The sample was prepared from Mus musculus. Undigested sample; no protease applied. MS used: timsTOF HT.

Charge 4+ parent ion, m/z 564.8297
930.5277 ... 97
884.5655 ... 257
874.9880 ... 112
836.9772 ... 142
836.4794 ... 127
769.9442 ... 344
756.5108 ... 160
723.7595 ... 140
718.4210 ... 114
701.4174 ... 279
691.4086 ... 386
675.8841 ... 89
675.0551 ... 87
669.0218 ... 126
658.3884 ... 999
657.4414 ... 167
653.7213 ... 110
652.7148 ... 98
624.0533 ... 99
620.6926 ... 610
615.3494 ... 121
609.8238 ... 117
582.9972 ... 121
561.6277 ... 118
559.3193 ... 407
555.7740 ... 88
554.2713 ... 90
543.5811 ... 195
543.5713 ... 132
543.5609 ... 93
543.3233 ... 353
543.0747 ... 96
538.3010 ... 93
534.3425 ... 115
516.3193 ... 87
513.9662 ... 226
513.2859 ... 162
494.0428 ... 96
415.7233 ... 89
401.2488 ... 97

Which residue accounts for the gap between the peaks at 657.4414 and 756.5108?
The gap is 99.0694, which matches valine (V), residue mass 99.0684.

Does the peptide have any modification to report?
The answer is no.

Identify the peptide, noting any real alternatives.
SPVLLAHHEQLFQVARKLLG (very strong, 99%)

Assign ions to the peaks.
657.44 y6, 756.51 y7, 884.57 y8, 516.32 y9++, 701.42 y12++, 769.94 y13++, 559.32 y14+++, 583.00 y15+++, 930.53 y16++, 620.69 y16+++, 658.39 y17+++, 494.04 y17++++, 691.41 y18+++, 723.76 y19+++, 543.07 y19++++, 718.42 b7